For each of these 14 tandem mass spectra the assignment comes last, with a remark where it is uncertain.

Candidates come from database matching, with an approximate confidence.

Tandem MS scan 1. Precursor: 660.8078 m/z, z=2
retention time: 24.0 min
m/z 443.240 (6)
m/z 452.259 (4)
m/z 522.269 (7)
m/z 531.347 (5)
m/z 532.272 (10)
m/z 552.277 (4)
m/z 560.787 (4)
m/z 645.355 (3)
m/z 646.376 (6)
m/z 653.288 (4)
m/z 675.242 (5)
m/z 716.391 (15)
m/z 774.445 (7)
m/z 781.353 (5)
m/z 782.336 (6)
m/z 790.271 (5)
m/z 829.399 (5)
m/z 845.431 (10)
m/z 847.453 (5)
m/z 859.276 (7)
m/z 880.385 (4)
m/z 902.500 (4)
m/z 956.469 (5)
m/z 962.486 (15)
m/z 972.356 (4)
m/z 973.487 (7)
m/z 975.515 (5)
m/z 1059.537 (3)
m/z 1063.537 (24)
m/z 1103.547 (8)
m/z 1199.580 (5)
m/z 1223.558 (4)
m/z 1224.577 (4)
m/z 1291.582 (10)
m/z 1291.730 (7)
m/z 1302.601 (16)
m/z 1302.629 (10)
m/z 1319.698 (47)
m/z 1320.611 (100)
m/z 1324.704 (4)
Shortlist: {"PC[Carbamidomethyl]TDNSDSLIAK": "confident"}
Mods: carbamidomethylation on C2
Chemical formula: C53H89N15O22S
Explained intensity: 50%
Protein: A-kinase anchor protein 8 (Akap8, Q9DBR0)
Organism: Mus musculus
Cleavage: one end was not made by the enzyme
Fragment ions: 531.347 y5, 646.376 y6 +D, 847.453 y8 +NS, 962.486 y9 +D, 1063.537 y10 +T, 532.272 y10²⁺, 1223.558 y11 +C[Carbamidomethyl], 675.242 b6, 790.271 b7 +D, 716.391 y7-NH3, 859.276 b8-H2O, 972.356 b9-H2O, 1320.611 parent

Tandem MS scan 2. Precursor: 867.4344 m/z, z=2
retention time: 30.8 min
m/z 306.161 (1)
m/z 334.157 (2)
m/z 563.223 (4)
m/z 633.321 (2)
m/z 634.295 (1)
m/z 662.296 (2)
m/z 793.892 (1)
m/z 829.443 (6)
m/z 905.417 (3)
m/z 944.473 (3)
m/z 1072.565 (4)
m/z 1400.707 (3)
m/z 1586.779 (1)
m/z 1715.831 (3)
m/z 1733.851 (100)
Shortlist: {"FWNDVKDPVSIEER": "confident"}
Mods: none
Chemical formula: C78H116N20O25
Explained intensity: 98%
Protein: Eukaryotic translation initiation factor 3 subunit B (Eif3b, Q8JZQ9)
Organism: Mus musculus
Cleavage: one end was not made by the enzyme
Fragment ions: 633.321 y5, 829.443 y7 +PV, 944.473 y8 +D, 1072.565 y9 +K, 1400.707 y12 +NDV, 1586.779 y13 +W, 793.892 y13²⁺, 334.157 b2 +FW, 563.223 b4 +ND, 662.296 b5 +V, 905.417 b7 +KD, 306.161 a2, 634.295 a5, 1733.851 parent

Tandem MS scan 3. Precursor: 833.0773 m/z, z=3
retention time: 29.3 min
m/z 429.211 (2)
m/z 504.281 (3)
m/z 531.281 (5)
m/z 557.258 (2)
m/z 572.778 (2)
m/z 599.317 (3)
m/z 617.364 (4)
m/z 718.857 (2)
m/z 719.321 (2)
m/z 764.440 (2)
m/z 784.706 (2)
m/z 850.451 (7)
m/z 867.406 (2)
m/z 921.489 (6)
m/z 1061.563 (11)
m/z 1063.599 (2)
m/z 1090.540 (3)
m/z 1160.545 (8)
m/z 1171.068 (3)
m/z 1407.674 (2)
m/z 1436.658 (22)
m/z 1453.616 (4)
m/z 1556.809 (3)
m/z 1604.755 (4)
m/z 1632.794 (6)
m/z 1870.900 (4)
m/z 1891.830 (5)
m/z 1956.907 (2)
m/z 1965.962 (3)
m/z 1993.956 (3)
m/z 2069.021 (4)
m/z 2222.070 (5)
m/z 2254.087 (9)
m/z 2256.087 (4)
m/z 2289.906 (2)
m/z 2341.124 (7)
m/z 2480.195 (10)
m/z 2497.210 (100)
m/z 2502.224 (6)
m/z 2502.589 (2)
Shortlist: {"[Carbamidomethyl]-VSGQGLHEGHTFEPAEFIIDTR": "probable"}
Mods: carbamidomethylation on the N-terminus
Chemical formula: C110H165N31O36
Explained intensity: 75%
Protein: Filamin-A (Flna, Q8BTM8)
Organism: Mus musculus
Fragment ions: 504.281 y4, 617.364 y5 +I, 764.440 y6 +F, 1061.563 y9 +PAE, 531.281 y9²⁺, 1632.794 y14, 2069.021 y18, 2254.087 y20 +GQ, 2341.124 y21 +S, 1171.068 y21²⁺, 429.211 b4, 599.317 b6 +GL, 1160.545 b11, 1436.658 b13 +FE, 1604.755 b15 +PA, 867.406 b16²⁺ +E, 1993.956 b18 +FI, 2222.070 b20 +ID, 1090.540 y19-NH3²⁺, 1965.962 a18, 2497.210 parent

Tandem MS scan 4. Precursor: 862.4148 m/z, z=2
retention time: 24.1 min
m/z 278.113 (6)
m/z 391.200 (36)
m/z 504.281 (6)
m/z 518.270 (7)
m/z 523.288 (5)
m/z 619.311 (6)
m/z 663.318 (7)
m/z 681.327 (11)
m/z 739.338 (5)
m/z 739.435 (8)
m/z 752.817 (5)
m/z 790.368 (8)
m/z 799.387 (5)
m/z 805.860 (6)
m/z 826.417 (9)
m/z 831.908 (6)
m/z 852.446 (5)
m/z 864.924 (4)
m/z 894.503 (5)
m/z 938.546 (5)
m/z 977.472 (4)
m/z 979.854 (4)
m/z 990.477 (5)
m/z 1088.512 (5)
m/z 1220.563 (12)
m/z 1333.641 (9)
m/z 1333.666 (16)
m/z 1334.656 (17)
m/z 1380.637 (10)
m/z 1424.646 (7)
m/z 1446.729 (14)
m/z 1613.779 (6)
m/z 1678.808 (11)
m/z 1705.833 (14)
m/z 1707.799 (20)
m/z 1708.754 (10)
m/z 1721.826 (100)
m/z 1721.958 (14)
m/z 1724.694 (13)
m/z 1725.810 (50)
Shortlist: unknown

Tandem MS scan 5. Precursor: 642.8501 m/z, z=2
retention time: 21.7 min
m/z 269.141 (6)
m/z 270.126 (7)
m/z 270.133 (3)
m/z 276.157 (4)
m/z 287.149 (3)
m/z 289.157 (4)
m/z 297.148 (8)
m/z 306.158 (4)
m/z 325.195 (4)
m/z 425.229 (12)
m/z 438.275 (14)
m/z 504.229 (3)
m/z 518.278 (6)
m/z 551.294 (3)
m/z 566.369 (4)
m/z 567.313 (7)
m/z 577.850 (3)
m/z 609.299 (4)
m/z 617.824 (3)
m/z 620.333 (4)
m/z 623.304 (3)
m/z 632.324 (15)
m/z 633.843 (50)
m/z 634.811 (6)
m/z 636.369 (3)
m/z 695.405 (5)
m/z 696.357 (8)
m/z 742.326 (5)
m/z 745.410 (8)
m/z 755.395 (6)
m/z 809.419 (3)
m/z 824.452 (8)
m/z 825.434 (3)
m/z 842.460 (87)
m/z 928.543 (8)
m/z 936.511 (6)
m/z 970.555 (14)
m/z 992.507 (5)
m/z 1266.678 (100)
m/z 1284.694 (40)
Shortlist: {"QWKPLNLEEK": "confident"}
Mods: none
Chemical formula: C59H93N15O17
Explained intensity: 55%
Protein: Eukaryotic translation initiation factor 4 gamma 1 (Eif4g1, Q6NZJ6)
Organism: Mus musculus
Cleavage: one end was not made by the enzyme
Fragment ions: 276.157 y2 +EK, 518.278 y4 +LE, 632.324 y5 +N, 745.410 y6 +L, 842.460 y7 +P, 970.555 y8 +K, 824.452 y7-H2O, 825.434 y7-NH3, 425.229 b3-H2O, 992.507 b8-NH3, 287.149 a2, 633.843 parent-H2O²⁺, 1284.694 parent, 567.313 int PLNLE, 696.357 int PLNLEE

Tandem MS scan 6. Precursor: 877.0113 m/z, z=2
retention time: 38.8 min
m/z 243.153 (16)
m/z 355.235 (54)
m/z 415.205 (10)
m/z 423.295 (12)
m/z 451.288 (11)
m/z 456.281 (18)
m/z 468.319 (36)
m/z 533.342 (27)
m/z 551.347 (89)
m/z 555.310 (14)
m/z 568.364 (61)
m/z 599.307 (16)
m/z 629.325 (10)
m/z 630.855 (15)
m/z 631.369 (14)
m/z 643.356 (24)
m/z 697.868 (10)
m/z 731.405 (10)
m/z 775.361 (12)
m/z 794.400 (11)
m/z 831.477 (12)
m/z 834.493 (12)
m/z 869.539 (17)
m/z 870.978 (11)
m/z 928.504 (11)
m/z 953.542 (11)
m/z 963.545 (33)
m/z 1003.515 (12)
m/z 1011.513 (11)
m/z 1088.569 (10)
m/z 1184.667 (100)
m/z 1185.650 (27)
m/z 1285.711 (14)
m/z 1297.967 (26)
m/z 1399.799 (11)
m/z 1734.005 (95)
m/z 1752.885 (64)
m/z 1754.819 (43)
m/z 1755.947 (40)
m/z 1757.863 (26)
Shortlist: {"QLLLTPSAVVIVE[Carbamidomethyl]DAK": "unlikely", "QLLLTPSAVVIVED[Carbamidomethyl]AK": "unlikely"}
The site of the modification is ambiguous.
Fragment ions, assuming the first: 731.405 y6, 1184.667 y11, 1285.711 y12 +T, 643.356 y12²⁺, 355.235 b3 +QLL, 468.319 b4 +L, 451.288 b4-NH3, 551.347 b5-H2O

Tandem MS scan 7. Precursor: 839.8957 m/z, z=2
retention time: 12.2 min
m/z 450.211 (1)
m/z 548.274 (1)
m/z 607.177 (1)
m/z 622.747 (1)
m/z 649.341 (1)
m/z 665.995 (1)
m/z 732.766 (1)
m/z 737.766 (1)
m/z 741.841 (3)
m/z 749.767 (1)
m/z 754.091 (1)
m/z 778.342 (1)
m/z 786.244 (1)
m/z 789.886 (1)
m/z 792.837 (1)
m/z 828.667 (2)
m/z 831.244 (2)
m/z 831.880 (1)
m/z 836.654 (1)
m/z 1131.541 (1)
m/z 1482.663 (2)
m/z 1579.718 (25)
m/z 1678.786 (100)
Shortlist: {"VPPGPEAC[Carbamidomethyl]SVHQEGSK": "possible"}
Fragment ions: 548.274 y5, 1482.663 y14, 741.841 y14²⁺, 1579.718 y15 +P, 1131.541 b11, 1678.786 parent

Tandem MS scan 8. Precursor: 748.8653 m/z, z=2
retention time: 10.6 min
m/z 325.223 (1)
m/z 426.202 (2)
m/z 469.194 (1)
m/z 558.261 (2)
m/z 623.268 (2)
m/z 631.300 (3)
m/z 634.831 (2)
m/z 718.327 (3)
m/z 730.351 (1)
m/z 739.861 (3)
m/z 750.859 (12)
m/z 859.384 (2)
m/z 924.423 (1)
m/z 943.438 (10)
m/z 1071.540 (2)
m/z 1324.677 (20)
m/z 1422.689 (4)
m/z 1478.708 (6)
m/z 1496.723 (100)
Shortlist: {"[Carbamidomethyl]-DGPVKPQSPEEEK": "unlikely", "D[Carbamidomethyl]GPVKPQSPEEEK": "unlikely"}
The site of the modification is ambiguous.
Fragment ions, assuming the first: 631.300 y5, 718.327 y6 +S, 943.438 y8 +PQ, 1071.540 y9 +K, 1324.677 y12 +GPV, 426.202 b4, 739.861 parent-H2O²⁺, 1496.723 parent, 325.223 int PVK

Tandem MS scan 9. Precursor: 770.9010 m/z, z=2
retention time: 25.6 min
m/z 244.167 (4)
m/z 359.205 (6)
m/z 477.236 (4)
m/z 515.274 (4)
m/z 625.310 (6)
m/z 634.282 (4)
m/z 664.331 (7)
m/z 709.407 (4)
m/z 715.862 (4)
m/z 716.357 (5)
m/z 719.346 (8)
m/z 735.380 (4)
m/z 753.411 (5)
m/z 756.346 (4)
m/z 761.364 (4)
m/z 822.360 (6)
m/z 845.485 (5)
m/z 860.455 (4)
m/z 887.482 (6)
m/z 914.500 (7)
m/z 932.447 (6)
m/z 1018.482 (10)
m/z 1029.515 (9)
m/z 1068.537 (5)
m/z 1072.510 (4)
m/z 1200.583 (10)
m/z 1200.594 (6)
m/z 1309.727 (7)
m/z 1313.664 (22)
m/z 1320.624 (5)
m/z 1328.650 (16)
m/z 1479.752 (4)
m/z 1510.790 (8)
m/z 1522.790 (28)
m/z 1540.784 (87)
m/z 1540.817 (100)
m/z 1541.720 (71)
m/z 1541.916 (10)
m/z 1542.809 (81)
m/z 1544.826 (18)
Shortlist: {"LNLGNN[Deamidated]GFTHLSPR": "likely"}
Fragment ions: 359.205 y3 +SPR, 1029.515 y9, 1200.583 y11 +GN, 1313.664 y12 +L, 932.447 b9, 1540.784 parent

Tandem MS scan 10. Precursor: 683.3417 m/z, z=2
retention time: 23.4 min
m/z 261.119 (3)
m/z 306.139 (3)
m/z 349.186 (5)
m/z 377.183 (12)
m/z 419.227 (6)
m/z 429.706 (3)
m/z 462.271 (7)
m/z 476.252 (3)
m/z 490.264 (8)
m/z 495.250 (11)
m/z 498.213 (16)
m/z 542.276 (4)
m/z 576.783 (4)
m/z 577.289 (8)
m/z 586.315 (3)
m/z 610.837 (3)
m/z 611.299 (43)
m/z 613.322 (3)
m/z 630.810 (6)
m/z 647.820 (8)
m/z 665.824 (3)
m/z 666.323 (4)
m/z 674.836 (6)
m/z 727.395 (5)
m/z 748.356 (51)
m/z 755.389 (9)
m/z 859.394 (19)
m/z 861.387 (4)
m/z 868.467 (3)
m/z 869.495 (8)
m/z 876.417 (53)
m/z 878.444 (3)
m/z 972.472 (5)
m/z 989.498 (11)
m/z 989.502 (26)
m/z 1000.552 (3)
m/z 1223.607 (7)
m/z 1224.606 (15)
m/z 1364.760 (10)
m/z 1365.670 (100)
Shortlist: {"AAAYLQHLC[Carbamidomethyl]YR": "confident"}
Mods: carbamidomethylation on C9
Chemical formula: C61H92N18O16S
Explained intensity: 78%
Cleavage: one end was not made by the enzyme
Fragment ions: 498.213 y3 +C[Carbamidomethyl]YR, 611.299 y4 +L, 748.356 y5 +H, 876.417 y6 +Q, 989.498 y7 +L, 495.250 y7²⁺, 576.783 y8²⁺ +Y, 1223.607 y9 +A, 647.820 y10²⁺ +A, 377.183 b4, 490.264 b5 +L, 755.389 b7 +QH, 868.467 b8 +L, 859.394 y6-NH3, 972.472 y7-NH3, 349.186 a4, 462.271 a5, 674.836 parent-NH3²⁺, 1365.670 parent, 419.227 int AAYL, 476.252 int AYLQ, 542.276 int YLQH

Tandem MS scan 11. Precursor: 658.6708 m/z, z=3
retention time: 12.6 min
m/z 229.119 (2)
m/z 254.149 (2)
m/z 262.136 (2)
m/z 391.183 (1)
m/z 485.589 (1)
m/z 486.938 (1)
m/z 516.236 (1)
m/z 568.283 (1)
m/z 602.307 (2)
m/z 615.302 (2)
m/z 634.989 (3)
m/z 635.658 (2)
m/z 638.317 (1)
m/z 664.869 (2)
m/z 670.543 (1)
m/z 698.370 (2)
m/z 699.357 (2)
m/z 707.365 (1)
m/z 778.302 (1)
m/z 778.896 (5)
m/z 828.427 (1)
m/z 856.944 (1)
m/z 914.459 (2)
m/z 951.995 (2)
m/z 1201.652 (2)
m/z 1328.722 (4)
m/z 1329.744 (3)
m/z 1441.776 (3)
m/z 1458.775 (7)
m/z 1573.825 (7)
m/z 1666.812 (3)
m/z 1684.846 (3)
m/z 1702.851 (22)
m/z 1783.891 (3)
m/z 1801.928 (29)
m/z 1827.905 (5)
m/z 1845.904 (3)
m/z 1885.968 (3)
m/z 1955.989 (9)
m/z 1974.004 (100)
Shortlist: {"ATVEDEKLQGK[Trimethyl]INDEDK": "likely"}
Fragment ions: 262.136 y2 +DK, 391.183 y3 +E, 1201.652 y10, 1329.744 y11 +K, 1458.775 y12 +E, 1573.825 y13 +D, 1702.851 y14 +E, 1801.928 y15 +V, 951.995 y16²⁺ +T, 516.236 b5, 856.944 b15²⁺, 1827.905 b16 +D, 914.459 b16²⁺, 1441.776 y12-NH3, 778.896 y13-NH3²⁺, 1684.846 y14-H2O, 1783.891 y15-H2O, 1885.968 y16-NH3, 254.149 b3-H2O, 1974.004 parent, 229.119 int VE

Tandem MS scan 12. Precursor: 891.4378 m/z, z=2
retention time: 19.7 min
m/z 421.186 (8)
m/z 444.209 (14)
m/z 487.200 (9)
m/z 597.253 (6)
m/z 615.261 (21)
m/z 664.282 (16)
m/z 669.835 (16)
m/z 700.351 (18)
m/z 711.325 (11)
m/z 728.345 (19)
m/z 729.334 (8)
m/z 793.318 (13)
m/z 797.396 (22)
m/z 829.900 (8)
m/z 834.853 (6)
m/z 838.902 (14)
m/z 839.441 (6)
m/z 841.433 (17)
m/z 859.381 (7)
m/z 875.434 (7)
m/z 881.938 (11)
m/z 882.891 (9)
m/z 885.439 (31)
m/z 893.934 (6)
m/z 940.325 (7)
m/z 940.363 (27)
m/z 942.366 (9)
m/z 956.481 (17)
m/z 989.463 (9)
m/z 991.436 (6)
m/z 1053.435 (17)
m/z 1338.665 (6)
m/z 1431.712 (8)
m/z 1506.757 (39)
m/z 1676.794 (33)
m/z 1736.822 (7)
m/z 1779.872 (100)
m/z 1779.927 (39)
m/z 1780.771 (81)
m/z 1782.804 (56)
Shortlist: {"STSPAPADVAPAQE[Carbamidomethyl]DLR": "unlikely", "STSPAPADVAPAQED[Carbamidomethyl]LR": "unlikely"}
The site of the modification is ambiguous.
Fragment ions, assuming the first: 885.439 y7, 956.481 y8 +A, 1338.665 y12, 669.835 y12²⁺, 1506.757 y14 +PA, 797.396 y15²⁺ +S, 444.209 b5

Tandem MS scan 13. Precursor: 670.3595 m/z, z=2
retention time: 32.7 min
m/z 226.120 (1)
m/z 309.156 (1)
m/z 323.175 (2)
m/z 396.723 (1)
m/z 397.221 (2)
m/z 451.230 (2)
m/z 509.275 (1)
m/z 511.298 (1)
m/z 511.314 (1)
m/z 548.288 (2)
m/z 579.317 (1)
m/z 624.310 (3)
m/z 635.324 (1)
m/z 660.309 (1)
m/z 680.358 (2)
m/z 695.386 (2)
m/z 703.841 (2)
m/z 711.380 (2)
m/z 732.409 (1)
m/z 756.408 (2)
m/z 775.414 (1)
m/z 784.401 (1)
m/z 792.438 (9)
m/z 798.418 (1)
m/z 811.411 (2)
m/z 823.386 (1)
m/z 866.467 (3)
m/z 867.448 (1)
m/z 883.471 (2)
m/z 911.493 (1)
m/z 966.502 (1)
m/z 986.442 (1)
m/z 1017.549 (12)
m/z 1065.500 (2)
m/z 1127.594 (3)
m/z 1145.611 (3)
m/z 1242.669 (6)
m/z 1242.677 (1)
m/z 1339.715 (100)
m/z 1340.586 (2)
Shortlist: {"PPQPGAPPSPAPAR": "probable"}
Mods: none
Chemical formula: C60H94N18O17
Explained intensity: 81%
Protein: Protein PRRC2A (Prrc2a, Q7TSC1)
Organism: Mus musculus
Cleavage: one end was not made by the enzyme
Fragment ions: 511.298 y5, 695.386 y7 +PS, 792.438 y8 +P, 396.723 y8²⁺, 1017.549 y11 +PGA, 509.275 y11²⁺, 1145.611 y12 +Q, 1242.669 y13 +P, 323.175 b3 +PPQ, 548.288 b6 +PGA, 397.221 y4-NH3, 775.414 y8-NH3, 1127.594 y12-H2O, 811.411 b9-H2O, 1339.715 parent, 226.120 int PGA, 451.230 int PQPGA

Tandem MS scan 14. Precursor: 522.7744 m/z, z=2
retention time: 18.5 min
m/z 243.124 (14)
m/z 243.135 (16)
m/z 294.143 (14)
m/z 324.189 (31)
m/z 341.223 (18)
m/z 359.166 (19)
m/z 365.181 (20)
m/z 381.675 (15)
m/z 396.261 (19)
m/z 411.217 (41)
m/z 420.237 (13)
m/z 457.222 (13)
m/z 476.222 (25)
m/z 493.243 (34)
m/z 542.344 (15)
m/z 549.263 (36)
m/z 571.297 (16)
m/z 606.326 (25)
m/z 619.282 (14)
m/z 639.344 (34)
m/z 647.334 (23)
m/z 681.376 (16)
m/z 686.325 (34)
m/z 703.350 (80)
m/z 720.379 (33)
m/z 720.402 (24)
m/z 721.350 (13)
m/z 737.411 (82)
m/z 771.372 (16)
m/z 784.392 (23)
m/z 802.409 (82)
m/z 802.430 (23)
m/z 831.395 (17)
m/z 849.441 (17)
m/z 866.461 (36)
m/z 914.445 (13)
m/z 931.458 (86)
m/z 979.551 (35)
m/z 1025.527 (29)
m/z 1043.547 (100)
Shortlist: {"LEVN[Ammonia-loss]LQAM[Oxidation]K": "likely"}
Fragment ions: 294.143 y2 +M[Oxidation]K, 365.181 y3 +A, 493.243 y4 +Q, 606.326 y5 +L, 703.350 y6 +N[Ammonia-loss], 802.409 y7 +V, 931.458 y8 +E, 243.135 b2 +LE, 476.222 y4-NH3, 639.344 y6-CH4SO, 686.325 y6-NH3, 914.445 y8-NH3, 457.222 y8-H2O²⁺, 324.189 b3-H2O

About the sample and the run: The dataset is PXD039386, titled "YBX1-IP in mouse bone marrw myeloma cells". The sample derives from Mus musculus. The sample: material: bone marrow myeloma cells; treatment: immunoprecipitation with anti-YBX1 antibody; extract: YBX1 immunoprecipitate, in-gel trypsin digest. The peptides come from proteins digested with trypsin. These are CID spectra acquired on Q Exactive HF.